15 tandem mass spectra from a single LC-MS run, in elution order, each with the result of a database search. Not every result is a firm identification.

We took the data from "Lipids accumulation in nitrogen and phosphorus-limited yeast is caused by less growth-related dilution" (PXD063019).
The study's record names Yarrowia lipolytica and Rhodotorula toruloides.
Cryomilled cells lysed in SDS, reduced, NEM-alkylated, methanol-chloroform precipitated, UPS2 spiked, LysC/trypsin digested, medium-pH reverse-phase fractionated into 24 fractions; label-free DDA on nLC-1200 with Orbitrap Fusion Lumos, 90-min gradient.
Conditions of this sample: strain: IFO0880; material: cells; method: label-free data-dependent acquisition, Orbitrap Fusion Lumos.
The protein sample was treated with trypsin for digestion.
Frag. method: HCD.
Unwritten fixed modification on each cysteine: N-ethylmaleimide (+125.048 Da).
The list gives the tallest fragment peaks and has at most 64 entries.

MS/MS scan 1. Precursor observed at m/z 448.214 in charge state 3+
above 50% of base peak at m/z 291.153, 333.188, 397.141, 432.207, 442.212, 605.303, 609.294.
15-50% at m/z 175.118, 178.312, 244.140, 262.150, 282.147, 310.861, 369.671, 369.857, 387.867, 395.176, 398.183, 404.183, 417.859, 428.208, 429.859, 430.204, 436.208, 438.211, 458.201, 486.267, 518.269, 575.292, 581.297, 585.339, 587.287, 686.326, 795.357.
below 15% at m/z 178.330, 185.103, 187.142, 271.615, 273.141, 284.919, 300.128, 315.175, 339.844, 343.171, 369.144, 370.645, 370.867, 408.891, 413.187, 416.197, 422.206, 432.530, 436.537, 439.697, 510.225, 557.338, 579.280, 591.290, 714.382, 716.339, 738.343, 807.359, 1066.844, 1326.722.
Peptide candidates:
#1 SRELVESANASR + an aluminium ion in place of three protons (+23.958 Da) (site open), probability 90%
Precursor neutral mass: 1341.620 Da
What each peak is:
- y1, 175.118
- b2, 244.140
- y2, 262.150
- y3-H2O, 315.175
- y3, 333.188
- a3, 369.144
- b6 2+, 369.671
- b3, 397.141
- b7-H2O 2+, 404.183
- b7 2+, 413.187
- y4-NH3, 430.204
- b8-H2O 2+, 439.697
- parent-H2O 3+, 442.212
- b4, 510.225
- y5, 518.269
- a5, 581.297
- y6-H2O, 587.287
- b5-H2O, 591.290
- y6, 605.303
- b5, 609.294
- y7-H2O, 716.339
- b6, 738.343
- b7-H2O, 807.359

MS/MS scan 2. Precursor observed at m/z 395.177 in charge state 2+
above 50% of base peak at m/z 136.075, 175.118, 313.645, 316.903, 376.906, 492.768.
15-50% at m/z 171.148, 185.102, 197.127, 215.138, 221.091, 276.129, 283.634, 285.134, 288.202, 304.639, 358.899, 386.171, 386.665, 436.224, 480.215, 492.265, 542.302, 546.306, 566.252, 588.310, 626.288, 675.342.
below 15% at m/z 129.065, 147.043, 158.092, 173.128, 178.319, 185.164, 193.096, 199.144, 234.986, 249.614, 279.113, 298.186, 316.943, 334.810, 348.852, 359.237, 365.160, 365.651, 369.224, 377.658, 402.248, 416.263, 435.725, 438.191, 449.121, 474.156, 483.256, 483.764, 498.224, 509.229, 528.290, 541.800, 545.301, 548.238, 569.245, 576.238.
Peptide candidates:
#1 YGADALR with an aluminium ion in place of three protons (+23.958 Da) (unlocalised), probability 90%
Precursor neutral mass: 788.339 Da
What each peak is:
- immonium Y, 136.075
- y1-NH3, 158.092
- y1, 175.118
- a2, 193.096
- b2, 221.091
- y4 2+, 249.614
- y5-H2O 2+, 276.129
- y5 2+, 285.134
- y2, 288.202
- y6-H2O 2+, 304.639
- y6 2+, 313.645
- y3, 359.237
- parent-H2O 2+, 386.171
- parent-NH3 2+, 386.665
- y4-H2O, 480.215
- y4, 498.224
- y6, 626.288

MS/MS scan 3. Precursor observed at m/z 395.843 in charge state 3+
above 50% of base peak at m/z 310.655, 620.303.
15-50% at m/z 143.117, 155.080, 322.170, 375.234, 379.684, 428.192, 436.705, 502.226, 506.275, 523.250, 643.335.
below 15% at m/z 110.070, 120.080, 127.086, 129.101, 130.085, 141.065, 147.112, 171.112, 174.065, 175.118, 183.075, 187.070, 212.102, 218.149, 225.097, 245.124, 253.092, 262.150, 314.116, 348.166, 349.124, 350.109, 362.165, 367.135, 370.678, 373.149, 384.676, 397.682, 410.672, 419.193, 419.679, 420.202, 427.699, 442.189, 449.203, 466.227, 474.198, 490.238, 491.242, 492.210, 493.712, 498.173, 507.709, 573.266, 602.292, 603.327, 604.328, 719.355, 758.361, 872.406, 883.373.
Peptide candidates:
#1 [-18.0106]-EAMNDHMLSR, probability 70%
Precursor neutral mass: 1184.507 Da
What each peak is:
- immonium H, 110.070
- a2, 155.080
- y1, 175.118
- b2, 183.075
- int. DH-CO, 225.097
- y2-NH3, 245.124
- int. DH, 253.092
- y2, 262.150
- b3, 314.116
- y5 2+, 322.170
- int. NDH, 367.135
- y6-H2O 2+, 370.678
- y3, 375.234
- y6 2+, 379.684
- y7-H2O 2+, 427.699
- y7-NH3 2+, 428.192
- y7 2+, 436.705
- y8-NH3 2+, 493.712
- int. MNDH, 498.173
- y8 2+, 502.226
- y4, 506.275
- y5, 643.335
- y6, 758.361
- y7, 872.406

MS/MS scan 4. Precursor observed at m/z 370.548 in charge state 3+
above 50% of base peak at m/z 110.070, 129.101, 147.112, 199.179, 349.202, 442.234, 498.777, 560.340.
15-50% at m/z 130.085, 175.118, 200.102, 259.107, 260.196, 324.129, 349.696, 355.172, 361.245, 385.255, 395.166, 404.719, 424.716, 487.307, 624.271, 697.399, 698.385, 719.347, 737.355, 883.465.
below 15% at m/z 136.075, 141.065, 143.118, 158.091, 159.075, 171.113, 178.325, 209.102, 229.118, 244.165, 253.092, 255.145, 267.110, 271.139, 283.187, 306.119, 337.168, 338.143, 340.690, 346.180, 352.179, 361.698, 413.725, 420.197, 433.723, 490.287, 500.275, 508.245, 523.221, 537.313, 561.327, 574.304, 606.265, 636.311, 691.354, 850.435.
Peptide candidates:
#1 LLGQHAQ[+0.9840]TLK, probability 60%
#2 LLGQ[+0.9840]HAQTLK, probability 40%
The doubt is over which residue is modified.
Precursor neutral mass: 1108.622 Da
What each peak is (top candidate):
- immonium H, 110.070
- y1-H2O, 129.101
- y1-NH3, 130.085
- int. LG-CO, 143.118
- y1, 147.112
- int. LG, 171.113
- a2, 199.179
- int. HA, 209.102
- y2, 260.196
- y6-H2O 2+, 340.690
- y6 2+, 349.696
- y3, 361.245
- y7-H2O 2+, 404.719
- y7 2+, 413.725
- y8-NH3 2+, 433.723
- y8 2+, 442.234
- y4, 490.287
- y9 2+, 498.777
- y5, 561.327
- y6, 698.385
- b8, 850.435
- y8, 883.465

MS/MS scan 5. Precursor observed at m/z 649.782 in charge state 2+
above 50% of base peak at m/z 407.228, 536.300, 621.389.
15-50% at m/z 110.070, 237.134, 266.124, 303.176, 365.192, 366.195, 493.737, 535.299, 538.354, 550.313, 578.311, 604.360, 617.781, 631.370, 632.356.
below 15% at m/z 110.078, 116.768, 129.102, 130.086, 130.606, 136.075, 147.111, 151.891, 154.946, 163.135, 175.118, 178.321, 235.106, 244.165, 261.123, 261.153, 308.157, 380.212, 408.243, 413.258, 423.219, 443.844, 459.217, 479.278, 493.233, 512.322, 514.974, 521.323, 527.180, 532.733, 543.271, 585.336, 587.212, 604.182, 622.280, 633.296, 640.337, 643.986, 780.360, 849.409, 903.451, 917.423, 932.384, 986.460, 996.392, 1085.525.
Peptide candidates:
#1 AYM[+15.9949]HFSQDQR, probability 85%
Formula: C55H79N17O18S
Theoretical neutral mass: 1297.5510 Da
Precursor neutral mass: 1297.549 Da
Peptide ends: one end was not made by the enzyme
What each peak is:
- immonium H, 110.070
- immonium Y, 136.075
- y1, 175.118
- b2, 235.106
- y2, 303.176
- y7 2+, 459.217
- y8 2+, 532.733
- parent-CH4SO 2+, 617.781
- y5, 633.296
- y6, 780.360
- y7, 917.423
- b8, 996.392

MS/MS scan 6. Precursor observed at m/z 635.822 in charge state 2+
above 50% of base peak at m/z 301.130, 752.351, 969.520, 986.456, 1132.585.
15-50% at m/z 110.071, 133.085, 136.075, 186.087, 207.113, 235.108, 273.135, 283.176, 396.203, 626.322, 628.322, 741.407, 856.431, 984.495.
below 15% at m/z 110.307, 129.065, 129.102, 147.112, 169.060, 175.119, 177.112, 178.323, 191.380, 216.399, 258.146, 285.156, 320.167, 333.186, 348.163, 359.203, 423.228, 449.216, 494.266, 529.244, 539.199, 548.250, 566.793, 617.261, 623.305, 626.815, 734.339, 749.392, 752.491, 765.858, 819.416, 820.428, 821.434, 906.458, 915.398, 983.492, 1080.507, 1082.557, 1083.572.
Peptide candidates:
#1 HYLDISAHASR as its M+1 isotope, probability 99%
Formula: C55H84N18O17
Theoretical neutral mass: 1268.6262 Da
Precursor neutral mass: 1269.629 Da (M+1 peak)
What each peak is:
- immonium H, 110.071
- immonium Y, 136.075
- y1, 175.119
- a2, 273.135
- b2, 301.130
- y3, 333.186
- b3-H2O, 396.203
- b4, 529.244
- y10 2+, 566.793
- parent-H2O 2+, 626.322
- parent-NH3 2+, 626.815
- y6, 628.322
- y7, 741.407
- y8, 856.431
- y9, 969.520
- y10, 1132.585

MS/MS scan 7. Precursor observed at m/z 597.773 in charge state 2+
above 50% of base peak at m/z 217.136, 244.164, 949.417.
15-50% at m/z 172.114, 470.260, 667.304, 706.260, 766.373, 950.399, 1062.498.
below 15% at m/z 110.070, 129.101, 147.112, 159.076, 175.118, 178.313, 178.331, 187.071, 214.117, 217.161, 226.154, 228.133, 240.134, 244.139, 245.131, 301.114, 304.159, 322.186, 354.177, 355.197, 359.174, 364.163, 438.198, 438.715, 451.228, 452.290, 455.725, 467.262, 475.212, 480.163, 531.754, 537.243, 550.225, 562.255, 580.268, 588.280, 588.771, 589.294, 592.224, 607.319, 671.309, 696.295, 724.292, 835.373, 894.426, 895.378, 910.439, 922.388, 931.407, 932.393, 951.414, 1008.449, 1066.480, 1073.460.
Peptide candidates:
#1 MINCHPEPK as its M+1 isotope, probability 90%
Formula: C51H80N14O15S2
Theoretical neutral mass: 1192.5369 Da
Precursor neutral mass: 1193.531 Da (M+1 peak)
What each peak is:
- immonium H, 110.070
- y1-H2O, 129.101
- y1, 147.112
- a2, 217.136
- y2-H2O, 226.154
- int. IN, 228.133
- y2, 244.164
- b2, 245.131
- y5 2+, 304.159
- y3-H2O, 355.197
- b3, 359.174
- int. HPE, 364.163
- y4, 470.260
- y7 2+, 475.212
- int. NCH, 480.163
- y8 2+, 531.754
- y5, 607.319
- a5, 696.295
- b5, 724.292
- y6, 835.373
- y7-H2O, 931.407
- y7, 949.417
- y8, 1062.498

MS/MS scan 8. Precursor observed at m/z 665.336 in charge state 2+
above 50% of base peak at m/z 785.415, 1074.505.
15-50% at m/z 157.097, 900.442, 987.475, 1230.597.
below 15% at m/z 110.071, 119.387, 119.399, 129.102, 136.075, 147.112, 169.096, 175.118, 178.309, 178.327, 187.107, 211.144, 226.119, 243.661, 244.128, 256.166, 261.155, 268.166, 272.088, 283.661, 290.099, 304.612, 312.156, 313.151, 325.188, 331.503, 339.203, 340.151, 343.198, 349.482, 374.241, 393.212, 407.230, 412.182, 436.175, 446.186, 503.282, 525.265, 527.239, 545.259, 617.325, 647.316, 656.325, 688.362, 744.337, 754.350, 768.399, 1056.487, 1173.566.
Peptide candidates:
#1 VGVSSDPANELNK, probability 99%
Formula: C55H92N16O22
Theoretical neutral mass: 1328.6572 Da
Precursor neutral mass: 1328.657 Da
Peptide ends: one end was not made by the enzyme
What each peak is:
- a2, 129.102
- y1, 147.112
- b2, 157.097
- int. PA, 169.096
- int. VS, 187.107
- y2-NH3, 244.128
- b3, 256.166
- y2, 261.155
- int. SSD-H2O, 272.088
- int. SSD, 290.099
- b4-H2O, 325.188
- b4, 343.198
- y3, 374.241
- y7 2+, 393.212
- int. PANE, 412.182
- y4, 503.282
- int. PANEL, 525.265
- b6, 545.259
- y5, 617.325
- parent-H2O 2+, 656.325
- y6, 688.362
- y7, 785.415
- y8, 900.442
- y9, 987.475
- y10-H2O, 1056.487
- y10, 1074.505
- y11, 1173.566
- y12, 1230.597

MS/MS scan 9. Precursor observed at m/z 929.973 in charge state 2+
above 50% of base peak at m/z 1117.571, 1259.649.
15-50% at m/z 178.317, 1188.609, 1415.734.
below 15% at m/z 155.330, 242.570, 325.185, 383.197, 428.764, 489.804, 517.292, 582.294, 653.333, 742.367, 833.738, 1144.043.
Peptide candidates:
#1 AATAEGVAAPEATTTVGDVK, probability 90%
Formula: C78H131N21O31
Theoretical neutral mass: 1857.9320 Da
Precursor neutral mass: 1857.931 Da
Peptide ends: one end was not made by the enzyme
What each peak is:
- y5, 517.292
- b7-H2O, 582.294
- b8-H2O, 653.333
- b9, 742.367
- y11, 1117.571
- y12, 1188.609
- y13, 1259.649
- y15, 1415.734

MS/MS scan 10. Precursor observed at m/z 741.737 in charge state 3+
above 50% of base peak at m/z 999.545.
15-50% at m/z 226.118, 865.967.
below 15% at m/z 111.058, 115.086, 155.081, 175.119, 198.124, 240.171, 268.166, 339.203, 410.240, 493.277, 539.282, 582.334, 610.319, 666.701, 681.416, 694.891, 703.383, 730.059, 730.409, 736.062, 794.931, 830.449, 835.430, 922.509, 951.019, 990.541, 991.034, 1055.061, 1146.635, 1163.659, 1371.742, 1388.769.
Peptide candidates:
#1 PQPGIAAEAPQPTAAAAPVPGRR, probability 99%
Formula: C97H159N31O29
Theoretical neutral mass: 2222.1920 Da
Precursor neutral mass: 2222.189 Da
Peptide ends: one end was not made by the enzyme
What each peak is:
- int. PG, 155.081
- y1, 175.119
- a2, 198.124
- b2, 226.118
- int. PGI, 268.166
- int. PGIA, 339.203
- int. PGIAA, 410.240
- b5, 493.277
- int. PGIAAE, 539.282
- y12 2+, 582.334
- y21 3+, 666.701
- y6, 681.416
- y14 2+, 694.891
- y15 2+, 730.409
- parent-NH3 3+, 736.062
- y16 2+, 794.931
- y17 2+, 830.449
- b9, 835.430
- y18 2+, 865.967
- y19 2+, 922.509
- y20 2+, 951.019
- y21-H2O 2+, 990.541
- y21-NH3 2+, 991.034
- y21 2+, 999.545
- y22-NH3 2+, 1055.061
- y12-NH3, 1146.635
- y12, 1163.659
- y14-NH3, 1371.742
- y14, 1388.769

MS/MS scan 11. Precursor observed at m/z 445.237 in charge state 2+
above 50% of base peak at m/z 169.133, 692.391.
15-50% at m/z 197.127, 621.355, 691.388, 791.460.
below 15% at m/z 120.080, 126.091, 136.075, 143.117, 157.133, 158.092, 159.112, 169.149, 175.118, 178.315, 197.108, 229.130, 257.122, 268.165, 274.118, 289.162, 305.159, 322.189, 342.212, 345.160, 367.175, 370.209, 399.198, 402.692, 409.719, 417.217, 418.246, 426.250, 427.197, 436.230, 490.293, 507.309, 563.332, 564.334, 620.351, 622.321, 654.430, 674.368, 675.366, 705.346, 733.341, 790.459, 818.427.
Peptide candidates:
#1 AIT[-18.0106]WFNR, probability 35%
Precursor neutral mass: 888.459 Da
What each peak is:
- immonium F, 120.080
- a2, 157.133
- y1-NH3, 158.092
- y1, 175.118
- b3, 268.165
- y2, 289.162
- y6 2+, 409.719
- y3, 436.230
- y5, 705.346
- y6, 818.427

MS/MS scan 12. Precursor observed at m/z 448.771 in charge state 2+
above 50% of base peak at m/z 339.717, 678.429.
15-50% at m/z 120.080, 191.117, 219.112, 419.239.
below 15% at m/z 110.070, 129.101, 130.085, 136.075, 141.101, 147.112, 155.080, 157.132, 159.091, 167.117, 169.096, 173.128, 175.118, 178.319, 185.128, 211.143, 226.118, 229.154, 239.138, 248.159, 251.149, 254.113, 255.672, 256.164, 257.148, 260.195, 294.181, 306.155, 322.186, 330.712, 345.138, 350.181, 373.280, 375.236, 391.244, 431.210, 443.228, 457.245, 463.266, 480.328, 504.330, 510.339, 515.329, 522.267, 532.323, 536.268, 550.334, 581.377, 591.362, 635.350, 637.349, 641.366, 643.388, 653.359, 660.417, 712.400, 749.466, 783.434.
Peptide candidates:
#1 FAPAHLIK, probability 99%
Formula: C44H69N11O9
Theoretical neutral mass: 895.5280 Da
Precursor neutral mass: 895.527 Da
Peptide ends: one end was not made by the enzyme
What each peak is:
- immonium H, 110.070
- immonium F, 120.080
- y1-H2O, 129.101
- y1-NH3, 130.085
- int. AP-CO, 141.101
- y1, 147.112
- int. AP, 169.096
- a2, 191.117
- b2, 219.112
- int. HL, 251.149
- y4 2+, 255.672
- y2, 260.195
- int. PAH, 306.155
- int. AHL, 322.186
- y6 2+, 339.717
- y3, 373.280
- y7 2+, 375.236
- int. PAHL, 419.239
- y4, 510.339
- int. PAHLI, 532.323
- y5, 581.377
- b6, 637.349
- y6, 678.429
- y7, 749.466

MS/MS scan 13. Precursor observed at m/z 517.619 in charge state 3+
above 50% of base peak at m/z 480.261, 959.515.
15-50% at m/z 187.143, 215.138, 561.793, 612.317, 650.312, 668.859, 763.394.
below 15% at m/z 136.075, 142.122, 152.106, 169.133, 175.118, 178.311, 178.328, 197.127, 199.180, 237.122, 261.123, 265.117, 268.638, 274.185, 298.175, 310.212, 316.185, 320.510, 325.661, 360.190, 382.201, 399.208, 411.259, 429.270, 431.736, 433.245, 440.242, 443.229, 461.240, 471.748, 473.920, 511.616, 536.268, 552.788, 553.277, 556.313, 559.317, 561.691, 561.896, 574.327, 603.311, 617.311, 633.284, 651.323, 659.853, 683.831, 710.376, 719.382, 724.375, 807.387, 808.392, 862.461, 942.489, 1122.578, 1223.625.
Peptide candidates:
#1 ITLTYPVLNHAH[+15.9949]R, probability 70%
Precursor neutral mass: 1549.835 Da
What each peak is:
- immonium Y, 136.075
- y1, 175.118
- a2, 187.143
- b2-H2O, 197.127
- b2, 215.138
- int. TY-CO, 237.122
- int. YP, 261.123
- int. TY, 265.117
- y4 2+, 268.638
- int. TLT-H2O, 298.175
- b3-H2O, 310.212
- int. TLT, 316.185
- y5 2+, 325.661
- int. YPV, 360.190
- y6 2+, 382.201
- y3, 399.208
- b4-H2O, 411.259
- b4, 429.270
- y7 2+, 431.736
- int. TYPV, 461.240
- y8-NH3 2+, 471.748
- y8 2+, 480.261
- parent-H2O 3+, 511.616
- y4, 536.268
- y9-NH3 2+, 553.277
- y9 2+, 561.793
- b5-H2O, 574.327
- y10-H2O 2+, 603.311
- y10 2+, 612.317
- y5-NH3, 633.284
- y5, 650.312
- y11-H2O 2+, 659.853
- y11 2+, 668.859
- y12-H2O 2+, 710.376
- y12 2+, 719.382
- y6, 763.394
- y7, 862.461
- y8-NH3, 942.489
- y8, 959.515
- y9, 1122.578
- y10, 1223.625

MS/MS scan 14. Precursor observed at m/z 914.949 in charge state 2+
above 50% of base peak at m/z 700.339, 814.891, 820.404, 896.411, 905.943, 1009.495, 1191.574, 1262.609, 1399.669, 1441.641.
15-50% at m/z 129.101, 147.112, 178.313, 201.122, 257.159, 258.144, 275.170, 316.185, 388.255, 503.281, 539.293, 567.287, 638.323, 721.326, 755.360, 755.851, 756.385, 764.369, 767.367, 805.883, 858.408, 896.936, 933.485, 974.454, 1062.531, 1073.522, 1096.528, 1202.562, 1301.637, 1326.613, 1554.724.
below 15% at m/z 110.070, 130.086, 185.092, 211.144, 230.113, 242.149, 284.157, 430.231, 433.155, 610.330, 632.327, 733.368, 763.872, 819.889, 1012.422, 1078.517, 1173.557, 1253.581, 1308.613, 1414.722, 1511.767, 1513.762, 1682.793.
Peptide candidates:
#1 ISTQHAEEISTEDLQK, probability 99%
Formula: C76H125N21O31
Theoretical neutral mass: 1827.8850 Da
Precursor neutral mass: 1827.883 Da
Peptide ends: one end was not made by the enzyme
What each peak is:
- immonium H, 110.070
- y1-H2O, 129.101
- y1-NH3, 130.086
- y1, 147.112
- b2, 201.122
- int. TQ, 230.113
- int. LQ, 242.149
- y2-H2O, 257.159
- y2-NH3, 258.144
- y2, 275.170
- b3-H2O, 284.157
- y3, 388.255
- b4, 430.231
- int. STED, 433.155
- y4, 503.281
- a5, 539.293
- b5, 567.287
- a6, 610.330
- y5, 632.327
- b6, 638.323
- y12 2+, 700.339
- b13 2+, 721.326
- y6, 733.368
- y13-H2O 2+, 755.360
- y13-NH3 2+, 755.851
- y13 2+, 764.369
- b7, 767.367
- y14-H2O 2+, 805.883
- y14 2+, 814.891
- y7, 820.404
- y15 2+, 858.408
- b8, 896.411
- parent-H2O 2+, 905.943
- y8, 933.485
- b9, 1009.495
- y9, 1062.531
- b10-H2O, 1078.517
- b10, 1096.528
- y10-H2O, 1173.557
- y10, 1191.574
- y11, 1262.609
- b12-H2O, 1308.613
- b12, 1326.613
- y12, 1399.669
- b13, 1441.641
- b14, 1554.724
- b15, 1682.793

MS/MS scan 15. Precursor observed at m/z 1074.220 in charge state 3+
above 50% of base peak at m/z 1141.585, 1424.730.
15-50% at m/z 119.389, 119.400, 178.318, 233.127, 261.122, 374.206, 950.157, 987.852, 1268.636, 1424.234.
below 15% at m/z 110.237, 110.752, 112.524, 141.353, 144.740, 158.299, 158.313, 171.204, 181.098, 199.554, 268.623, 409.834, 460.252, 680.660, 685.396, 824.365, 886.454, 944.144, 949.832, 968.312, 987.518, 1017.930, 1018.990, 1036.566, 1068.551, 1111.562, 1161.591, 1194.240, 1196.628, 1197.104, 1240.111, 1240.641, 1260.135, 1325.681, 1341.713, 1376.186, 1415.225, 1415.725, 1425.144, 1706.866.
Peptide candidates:
#1 PYLPTIGSAVSVVSGADQHTVPGTPISETPSR, probability 90%
Formula: C141H226N38O48
Theoretical neutral mass: 3219.6412 Da
Precursor neutral mass: 3219.638 Da
What each peak is:
- a2, 233.127
- b2, 261.122
- b3, 374.206
- y4, 460.252
- b6, 685.396
- y8, 886.454
- y9, 987.518
- parent-NH3 3+, 1068.551
- y22 2+, 1111.562
- y11, 1141.585
- y24 2+, 1196.628
- y25 2+, 1240.111
- y12, 1240.641
- y26-NH3 2+, 1260.135
- y26 2+, 1268.636
- y13, 1341.713
- y29-H2O 2+, 1415.225
- y29-NH3 2+, 1415.725
- y29 2+, 1424.234
- y29 2+ M+1, 1424.730